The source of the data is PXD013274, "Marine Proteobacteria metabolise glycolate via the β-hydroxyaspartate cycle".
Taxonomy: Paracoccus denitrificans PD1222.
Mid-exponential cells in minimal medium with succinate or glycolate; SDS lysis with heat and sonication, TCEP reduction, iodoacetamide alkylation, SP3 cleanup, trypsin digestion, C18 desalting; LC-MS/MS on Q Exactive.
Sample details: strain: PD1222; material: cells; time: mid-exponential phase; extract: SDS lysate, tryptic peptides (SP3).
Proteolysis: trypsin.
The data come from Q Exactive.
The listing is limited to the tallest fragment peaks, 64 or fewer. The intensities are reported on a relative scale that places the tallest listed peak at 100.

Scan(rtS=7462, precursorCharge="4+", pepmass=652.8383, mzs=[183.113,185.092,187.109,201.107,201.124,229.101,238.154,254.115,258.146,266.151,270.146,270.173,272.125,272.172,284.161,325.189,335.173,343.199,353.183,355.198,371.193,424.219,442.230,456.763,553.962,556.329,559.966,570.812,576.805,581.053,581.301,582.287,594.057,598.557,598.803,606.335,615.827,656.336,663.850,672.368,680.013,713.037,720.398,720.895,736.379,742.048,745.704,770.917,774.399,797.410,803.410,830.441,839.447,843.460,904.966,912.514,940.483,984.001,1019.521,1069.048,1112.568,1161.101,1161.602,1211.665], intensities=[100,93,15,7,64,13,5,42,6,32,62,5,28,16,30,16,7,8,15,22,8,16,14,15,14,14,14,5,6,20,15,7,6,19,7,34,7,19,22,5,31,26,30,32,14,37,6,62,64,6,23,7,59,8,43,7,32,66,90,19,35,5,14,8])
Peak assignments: 272.17 is y2 +PR, 556.33 is y5 +AGR, 912.51 is y8 +GWL, 456.76 is y8^2, 570.81 is y10^2 +VE, 1211.67 is y11 +A, 606.34 is y11^2, 663.85 is y12^2 +D, 720.40 is y13^2 +L, 770.92 is y14^2 +T, 839.45 is y15^2 +H, 559.97 is y15^3, 904.97 is y16^2 +M, 940.48 is y17^2 +A, 984.00 is y18^2 +S, 656.34 is y18^3, 1019.52 is y19^2 +A, 680.01 is y19^3, 1069.05 is y20^2 +V, 713.04 is y20^3, 1112.57 is y21^2 +S, 742.05 is y21^3, 1161.10 is y22^2 +P, 774.40 is y22^3, 581.05 is y22^4, 803.41 is y23^3 +S, 201.12 is b2 +VT, 830.44 is y15-H2O^2, 183.11 is b2-H2O, 270.15 is b3-H2O, 185.09 is int(SP), 187.11 is int(SV), 254.12 is int(SPS-H2O), 258.15 is int(SVA), 266.15 is int(PSV-H2O), 272.13 is int(SPS), 284.16 is int(PSV), 355.20 is int(PSVA), 371.19 is int(SPSV), 442.23 is int(PSVAS), 581.30 is y22^4 M+1, 720.90 is y13^2 M+1
Leading candidate: VTSPSVASAMHTLDAVEGWLAGRPR
Reliability: 99%
Alternative assignments: none
Modifications: none
Monoisotopic mass: 2607.3228 Da
Intensity explained: 86%
Species: Paracoccus denitrificans
Precursor neutral mass: 2607.324 Da
Stretches of unproven order: V1-T2, V16-E17, G18-L20, A21-R23, P24-R25